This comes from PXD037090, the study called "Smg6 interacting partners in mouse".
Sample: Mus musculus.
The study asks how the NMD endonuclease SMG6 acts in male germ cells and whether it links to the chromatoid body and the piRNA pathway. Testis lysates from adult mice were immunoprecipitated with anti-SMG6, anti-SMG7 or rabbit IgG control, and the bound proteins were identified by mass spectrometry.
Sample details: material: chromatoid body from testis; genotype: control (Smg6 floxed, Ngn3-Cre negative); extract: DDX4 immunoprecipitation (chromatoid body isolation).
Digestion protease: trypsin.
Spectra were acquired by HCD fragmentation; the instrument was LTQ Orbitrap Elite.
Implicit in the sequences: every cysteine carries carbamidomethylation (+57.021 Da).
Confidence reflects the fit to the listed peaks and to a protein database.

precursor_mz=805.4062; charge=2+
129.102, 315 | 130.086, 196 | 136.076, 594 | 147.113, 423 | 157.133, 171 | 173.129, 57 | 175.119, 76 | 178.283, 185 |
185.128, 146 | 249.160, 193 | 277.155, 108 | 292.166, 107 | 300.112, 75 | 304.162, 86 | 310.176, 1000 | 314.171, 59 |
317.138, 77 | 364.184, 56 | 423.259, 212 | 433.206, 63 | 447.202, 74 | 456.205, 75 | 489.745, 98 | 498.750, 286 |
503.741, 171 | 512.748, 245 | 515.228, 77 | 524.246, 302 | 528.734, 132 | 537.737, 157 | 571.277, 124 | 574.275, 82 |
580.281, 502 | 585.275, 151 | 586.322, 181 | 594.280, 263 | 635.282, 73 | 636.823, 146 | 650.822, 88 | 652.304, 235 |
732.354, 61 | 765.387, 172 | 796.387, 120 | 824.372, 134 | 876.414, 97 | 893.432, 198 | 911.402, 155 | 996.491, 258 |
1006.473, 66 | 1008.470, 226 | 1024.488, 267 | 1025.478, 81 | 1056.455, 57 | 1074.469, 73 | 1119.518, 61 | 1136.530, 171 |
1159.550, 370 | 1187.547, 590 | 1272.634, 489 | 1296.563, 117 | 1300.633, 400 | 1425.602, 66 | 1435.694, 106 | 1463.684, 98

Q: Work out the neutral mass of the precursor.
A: The calculation (m/z − 1.00728) × 2 returns 1608.798 Da.

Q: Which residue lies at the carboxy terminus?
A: Lysine [K].

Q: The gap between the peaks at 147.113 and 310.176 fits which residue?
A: Between the peaks lies a gap of 163.063, matching tyrosine (Y), for which the residue mass is 163.063.

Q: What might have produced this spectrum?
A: CRKESYSIYIYK (confidence 99%)

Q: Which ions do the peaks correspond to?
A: 147.113: y1, 310.176: y2, 423.259: y3, 586.322: y4, 317.138: b2, 574.275: b4, 824.372: b6, 911.402: b7, 456.205: b7++, 1024.488: b8, 512.748: b8++, 1187.547: b9, 594.280: b9++, 1300.633: b10, 650.822: b10++, 1463.684: b11, 732.354: b11++, 129.102: y1-H2O, 130.086: y1-NH3, 292.166: y2-H2O, 300.112: b2-NH3, 447.202: b7-H2O++, 1006.473: b8-H2O, 503.741: b8-H2O++, 585.275: b9-H2O++, 996.491: a8, 1159.550: a9, 1272.634: a10, 1435.694: a11, 249.160: internal IY-CO, 277.155: internal IY, 364.184: internal YSI, 136.076: imm(Y)
Another precursor seems to contribute: LAECQDQLQGYER [z=2] - 175.119: y1, 185.128: b2, 304.162: y2, 314.171: b3, 524.246: y4, 652.304: y5, 765.387: y6, 1008.470: y8, 1136.530: y9, 1296.563: y10, 1425.602: y11